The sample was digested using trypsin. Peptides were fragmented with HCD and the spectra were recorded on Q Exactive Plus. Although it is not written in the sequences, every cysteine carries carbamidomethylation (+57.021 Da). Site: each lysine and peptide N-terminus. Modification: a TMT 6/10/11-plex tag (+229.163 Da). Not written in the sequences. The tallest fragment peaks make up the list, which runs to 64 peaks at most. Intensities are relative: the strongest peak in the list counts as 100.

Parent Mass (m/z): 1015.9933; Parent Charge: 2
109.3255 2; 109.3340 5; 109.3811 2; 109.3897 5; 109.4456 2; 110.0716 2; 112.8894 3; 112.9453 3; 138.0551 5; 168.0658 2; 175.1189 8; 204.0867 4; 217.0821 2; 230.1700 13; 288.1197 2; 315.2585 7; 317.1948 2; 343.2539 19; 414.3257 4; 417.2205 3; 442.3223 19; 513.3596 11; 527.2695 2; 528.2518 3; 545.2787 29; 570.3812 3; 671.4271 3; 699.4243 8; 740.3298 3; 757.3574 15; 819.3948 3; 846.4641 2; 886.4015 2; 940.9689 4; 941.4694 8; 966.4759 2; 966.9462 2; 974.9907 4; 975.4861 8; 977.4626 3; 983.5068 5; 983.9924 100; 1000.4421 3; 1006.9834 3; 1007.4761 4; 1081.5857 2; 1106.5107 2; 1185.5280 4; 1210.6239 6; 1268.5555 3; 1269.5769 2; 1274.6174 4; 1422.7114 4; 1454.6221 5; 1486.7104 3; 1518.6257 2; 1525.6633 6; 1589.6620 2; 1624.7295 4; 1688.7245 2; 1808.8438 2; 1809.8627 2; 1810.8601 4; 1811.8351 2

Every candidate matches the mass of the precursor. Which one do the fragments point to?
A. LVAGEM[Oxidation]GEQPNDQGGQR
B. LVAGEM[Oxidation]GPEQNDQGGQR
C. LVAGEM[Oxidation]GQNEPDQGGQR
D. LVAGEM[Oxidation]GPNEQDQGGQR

The answer is C. Matched b and y ions per candidate: 14 for A, 14 for B, 18 for C and 14 for D.

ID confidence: near certain
Explained peaks:
  175.1189 y1+
  230.1700 cleaved tag
  315.2585 a1+
  343.2539 b1+
  414.3257 a2+
  417.2205 y4+
  442.3223 b2+
  513.3596 b3+
  528.2518 y5-NH3+
  545.2787 y5+
  570.3812 b4+
  671.4271 a5+
  699.4243 b5+
  740.3298 y7-NH3+
  757.3574 y7+
  846.4641 b6+
  886.4015 y8+
  983.9924 parent-CH4SO++
  1000.4421 y9+
  1006.9834 parent-H2O++
  1007.4761 parent-NH3++
  1081.5857 b9-CH4SO+
  1185.5280 y11+
  1210.6239 b10-CH4SO+
  1268.5555 y12-CH4SO+
  1274.6174 b10+
  1422.7114 b12-CH4SO+
  1454.6221 y14-CH4SO+
  1486.7104 b12+
  1518.6257 y14+
  1525.6633 y15-CH4SO+
  1589.6620 y15+
  1624.7295 y16-CH4SO+
  1688.7245 y16+